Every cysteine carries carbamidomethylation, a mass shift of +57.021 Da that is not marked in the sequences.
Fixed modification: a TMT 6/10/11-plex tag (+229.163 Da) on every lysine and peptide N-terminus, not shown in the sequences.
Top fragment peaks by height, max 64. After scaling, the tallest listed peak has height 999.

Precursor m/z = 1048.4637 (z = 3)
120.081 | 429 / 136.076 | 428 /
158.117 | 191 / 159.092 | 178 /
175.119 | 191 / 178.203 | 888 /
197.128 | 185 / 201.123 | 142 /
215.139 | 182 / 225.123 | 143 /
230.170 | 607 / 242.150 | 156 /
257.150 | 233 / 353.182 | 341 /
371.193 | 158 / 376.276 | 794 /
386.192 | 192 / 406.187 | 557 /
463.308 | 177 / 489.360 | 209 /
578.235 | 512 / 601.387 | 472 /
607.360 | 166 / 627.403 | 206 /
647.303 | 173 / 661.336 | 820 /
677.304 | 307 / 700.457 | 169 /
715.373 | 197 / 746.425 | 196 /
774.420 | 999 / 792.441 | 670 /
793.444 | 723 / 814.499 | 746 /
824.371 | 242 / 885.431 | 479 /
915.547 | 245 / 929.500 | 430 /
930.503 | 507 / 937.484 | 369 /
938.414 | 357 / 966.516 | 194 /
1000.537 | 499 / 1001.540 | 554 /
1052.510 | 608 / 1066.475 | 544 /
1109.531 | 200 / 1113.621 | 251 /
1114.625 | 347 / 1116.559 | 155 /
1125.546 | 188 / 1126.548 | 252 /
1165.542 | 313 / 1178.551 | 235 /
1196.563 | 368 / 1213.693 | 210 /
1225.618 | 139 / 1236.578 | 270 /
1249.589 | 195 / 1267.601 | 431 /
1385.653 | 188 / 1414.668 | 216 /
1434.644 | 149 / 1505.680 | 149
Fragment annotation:
| m/z | ion |
|---|---|
| 175.119 | y1 |
| 406.187 | y3 |
| 578.235 | y5 |
| 677.304 | y6 |
| 824.371 | y7 |
| 938.414 | y8 |
| 1066.475 | y9 |
| 1165.542 | y10 |
| 1236.578 | y11 |
| 661.336 | b4 |
| 774.420 | b5 |
| 937.484 | b6 |
| 1052.510 | b7 |
| 1109.531 | b8 |
| 1196.563 | b9 |
| 1267.601 | b10 |
| 1414.668 | b11 |
| 1434.644 | y13-CH4SO |
| 1505.680 | y14-CH4SO |
| 1178.551 | b9-H2O |
| 1249.589 | b10-H2O |
| 746.425 | a5 |
| 120.081 | imm F |
| 136.076 | imm Y |
| 230.170 | tag ion |
Possible sequences:
1. ETSNIYDGSAFCADM(+15.99)AVQNFVGDACR (confidence 0.99)
PTMs: oxidation on M15
Elemental formula: C128[13C]4H200N35[15N]O47S3
Mass error: +1.9 ppm
Bond coverage: 17 of 25
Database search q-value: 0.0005
Protein: Urocanate hydratase (Uroc1, Q8VC12)
Protein positions: 557-582
Protein's organism: Mus musculus

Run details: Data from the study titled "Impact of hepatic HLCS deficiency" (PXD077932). Sampled organism(s): Mus musculus. The sample: run type: fraction series; material: liver; genotype: Hlcs floxed; time: 24 h fasted; tmt mix: eGFP-injected control and iCre-injected Hlcs liver knockout; fraction: 15. Digestion enzyme: trypsin. These are HCD spectra acquired on Orbitrap Fusion Lumos.